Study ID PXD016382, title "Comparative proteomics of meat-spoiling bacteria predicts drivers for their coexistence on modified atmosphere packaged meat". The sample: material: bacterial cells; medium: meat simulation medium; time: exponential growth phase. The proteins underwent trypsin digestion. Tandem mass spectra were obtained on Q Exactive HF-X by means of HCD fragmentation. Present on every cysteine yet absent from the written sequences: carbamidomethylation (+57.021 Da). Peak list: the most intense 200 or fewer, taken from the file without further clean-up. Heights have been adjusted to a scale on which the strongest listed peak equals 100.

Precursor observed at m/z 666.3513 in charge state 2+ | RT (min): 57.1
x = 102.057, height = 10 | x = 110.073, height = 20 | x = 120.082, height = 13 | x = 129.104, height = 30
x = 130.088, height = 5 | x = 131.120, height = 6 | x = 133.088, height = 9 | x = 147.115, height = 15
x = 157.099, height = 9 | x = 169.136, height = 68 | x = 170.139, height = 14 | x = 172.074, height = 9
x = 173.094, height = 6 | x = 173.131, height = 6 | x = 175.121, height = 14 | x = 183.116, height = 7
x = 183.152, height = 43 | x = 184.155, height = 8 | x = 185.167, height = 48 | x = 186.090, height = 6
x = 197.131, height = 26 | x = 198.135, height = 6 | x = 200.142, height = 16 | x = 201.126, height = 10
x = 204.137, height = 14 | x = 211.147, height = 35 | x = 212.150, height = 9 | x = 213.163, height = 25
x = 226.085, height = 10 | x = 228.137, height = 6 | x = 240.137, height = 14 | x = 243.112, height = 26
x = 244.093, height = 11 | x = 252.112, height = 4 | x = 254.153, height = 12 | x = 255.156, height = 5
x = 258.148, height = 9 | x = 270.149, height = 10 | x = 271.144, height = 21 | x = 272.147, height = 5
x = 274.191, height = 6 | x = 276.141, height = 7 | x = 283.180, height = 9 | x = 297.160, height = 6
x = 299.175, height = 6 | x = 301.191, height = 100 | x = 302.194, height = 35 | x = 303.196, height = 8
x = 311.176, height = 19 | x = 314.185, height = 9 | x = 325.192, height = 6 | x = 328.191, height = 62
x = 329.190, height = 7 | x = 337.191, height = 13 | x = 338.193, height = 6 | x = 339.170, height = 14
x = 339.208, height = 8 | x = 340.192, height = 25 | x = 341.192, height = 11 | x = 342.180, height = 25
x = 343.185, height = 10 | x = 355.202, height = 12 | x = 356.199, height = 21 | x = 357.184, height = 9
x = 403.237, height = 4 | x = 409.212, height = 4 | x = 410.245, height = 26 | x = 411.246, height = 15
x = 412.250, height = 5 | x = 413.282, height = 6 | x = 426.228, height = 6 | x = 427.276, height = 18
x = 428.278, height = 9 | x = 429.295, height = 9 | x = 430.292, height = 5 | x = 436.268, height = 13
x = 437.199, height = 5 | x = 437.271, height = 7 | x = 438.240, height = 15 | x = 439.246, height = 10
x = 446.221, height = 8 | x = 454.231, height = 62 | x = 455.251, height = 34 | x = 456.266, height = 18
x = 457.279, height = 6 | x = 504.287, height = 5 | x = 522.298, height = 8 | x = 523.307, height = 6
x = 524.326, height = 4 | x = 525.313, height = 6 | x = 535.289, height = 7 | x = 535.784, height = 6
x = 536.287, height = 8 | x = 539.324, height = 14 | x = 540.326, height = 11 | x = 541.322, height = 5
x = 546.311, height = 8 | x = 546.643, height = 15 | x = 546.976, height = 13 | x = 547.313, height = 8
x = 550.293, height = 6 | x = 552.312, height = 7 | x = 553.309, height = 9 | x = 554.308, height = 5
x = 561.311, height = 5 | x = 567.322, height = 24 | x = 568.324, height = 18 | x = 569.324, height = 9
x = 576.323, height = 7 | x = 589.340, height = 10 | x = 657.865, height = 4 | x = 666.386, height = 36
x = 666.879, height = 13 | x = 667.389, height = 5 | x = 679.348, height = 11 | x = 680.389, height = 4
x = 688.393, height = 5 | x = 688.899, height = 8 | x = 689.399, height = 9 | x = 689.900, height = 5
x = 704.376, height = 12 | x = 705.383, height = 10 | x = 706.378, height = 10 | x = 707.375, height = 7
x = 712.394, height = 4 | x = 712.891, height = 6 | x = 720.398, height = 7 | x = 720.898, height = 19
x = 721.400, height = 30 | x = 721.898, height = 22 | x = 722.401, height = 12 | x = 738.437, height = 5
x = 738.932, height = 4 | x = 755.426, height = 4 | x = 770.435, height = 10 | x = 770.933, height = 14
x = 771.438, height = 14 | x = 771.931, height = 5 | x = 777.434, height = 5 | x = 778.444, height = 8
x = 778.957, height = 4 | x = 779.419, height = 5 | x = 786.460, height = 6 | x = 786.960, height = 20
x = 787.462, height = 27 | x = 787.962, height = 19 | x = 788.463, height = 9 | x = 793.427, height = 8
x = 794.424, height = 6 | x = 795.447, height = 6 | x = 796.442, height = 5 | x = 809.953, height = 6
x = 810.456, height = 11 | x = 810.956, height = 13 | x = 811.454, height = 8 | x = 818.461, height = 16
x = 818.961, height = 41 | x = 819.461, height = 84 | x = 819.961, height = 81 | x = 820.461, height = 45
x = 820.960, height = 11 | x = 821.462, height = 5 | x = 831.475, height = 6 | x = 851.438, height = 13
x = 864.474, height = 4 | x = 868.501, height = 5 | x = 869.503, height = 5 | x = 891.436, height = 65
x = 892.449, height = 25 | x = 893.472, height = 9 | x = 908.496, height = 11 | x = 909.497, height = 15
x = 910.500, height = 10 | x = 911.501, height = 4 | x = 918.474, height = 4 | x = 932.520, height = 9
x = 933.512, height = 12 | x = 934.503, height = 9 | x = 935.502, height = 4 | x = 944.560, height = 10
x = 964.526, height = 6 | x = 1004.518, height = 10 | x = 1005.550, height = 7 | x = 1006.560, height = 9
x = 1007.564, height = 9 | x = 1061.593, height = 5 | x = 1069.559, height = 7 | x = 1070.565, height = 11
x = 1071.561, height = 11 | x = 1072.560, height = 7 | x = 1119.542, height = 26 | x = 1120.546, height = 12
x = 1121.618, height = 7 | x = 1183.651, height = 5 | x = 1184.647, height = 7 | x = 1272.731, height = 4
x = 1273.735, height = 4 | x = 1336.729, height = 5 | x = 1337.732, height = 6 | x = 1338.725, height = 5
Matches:
1. LVDLPDEFLDR (prob. 0.90)
PTMs: none
Error: +8.4 ppm
Bonds covered: 6 of 10
From protein: Quaternary amine transport ATP-binding protein (RAK27_17090, A0AAW9JUZ1)
Residues: 121-131
Neutral mass: 1330.688 Da
Order not fixed by the main ion series: L1-V2, P5-D6, E7-F8, L9-D10
Fragment assignments:
| m/z | ion |
|---|---|
| 102.057 | E immonium |
| 120.082 | F immonium |
| 175.121 | y1+ |
| 185.167 | a2+ |
| 213.163 | b2+ |
| 328.191 | b3+ |
| 403.237 | y3+ |
| 446.221 | y7++ |
| 679.348 | y5+ |
| 891.436 | y7+ |
| 1004.518 | y8+ |
| 1119.542 | y9+ |
| 1120.546 | y9+ isotope |
Likely interfering peptide: VGNALPLENIPVGTVIHNIEM[+15.9949]KPGK (4+, m/z 664.88): y1+ 147.115, b2+ 157.099, y2+ 204.137, b3+ 271.144, y3+ 301.191, b4+ 342.180, y5+ 576.323, b9+ 908.496, y9+ 1069.559